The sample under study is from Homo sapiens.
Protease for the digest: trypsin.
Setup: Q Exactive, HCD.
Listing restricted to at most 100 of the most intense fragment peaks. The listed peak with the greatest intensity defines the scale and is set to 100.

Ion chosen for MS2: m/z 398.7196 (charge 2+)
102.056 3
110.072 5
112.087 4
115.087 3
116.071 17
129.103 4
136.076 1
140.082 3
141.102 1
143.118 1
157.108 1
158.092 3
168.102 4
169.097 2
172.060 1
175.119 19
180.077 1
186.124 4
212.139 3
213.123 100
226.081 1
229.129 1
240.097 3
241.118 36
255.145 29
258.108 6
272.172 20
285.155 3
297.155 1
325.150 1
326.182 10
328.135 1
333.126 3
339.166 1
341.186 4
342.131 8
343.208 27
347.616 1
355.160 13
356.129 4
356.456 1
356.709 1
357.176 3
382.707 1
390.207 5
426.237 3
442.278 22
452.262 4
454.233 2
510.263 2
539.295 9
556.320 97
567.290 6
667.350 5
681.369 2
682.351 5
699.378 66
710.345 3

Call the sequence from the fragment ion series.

Precursor: m/z 398.7196; charge: 2+; neutral mass: 795.425 Da.

y fragments, read from the C-terminus, starting with one water and one proton (19.018):
y1 175.119: +156.101 = R
y2 272.172: +97.053 = P
y3 343.208: +71.036 = A
y4 442.278: +99.070 = V
y5 556.320: +114.042 = N
y6 699.378: +143.058 = E(+14.02)
Spacing between the final y ion and MH+: 97.05 = P

b series, N-terminal end first, starting from the mass of a proton (1.007):
b? 241.118: +240.111 = a stretch of undetermined residues
b? 355.160: +114.042 = N
b? 454.233: +99.073 = V
From the last b ion to the whole peptide (MH+, less water): 324.19 = a stretch of undetermined residues

The matched peptide reads PE(+14.02)NVAPR and has a calculated mass of 795.424 Da.

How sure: fairly confident
Annotated peaks:
y1: 175.119
y2: 272.172
y3: 343.208
y4: 442.278
y5: 556.320
y6: 699.378
b2: 241.118
b3: 355.160
b4: 454.233
y1-H2O: 157.108
y1-NH3: 158.092
y2-NH3: 255.145
y3-NH3: 326.182
y5-NH3: 539.295
y6-H2O: 681.369
y6-NH3: 682.351
y6-H2O^2: 341.186
a2: 213.123
a4: 426.237
precursor-NH3^2: 390.207
int AP-CO: 141.102
int AP: 169.097
int E(+14.02)N-H2O: 240.097
int E(+14.02)N: 258.108
int NVA: 285.155
int E(+14.02)NV-H2O: 339.166
int E(+14.02)NV: 357.176
imm. R-NH3: 112.087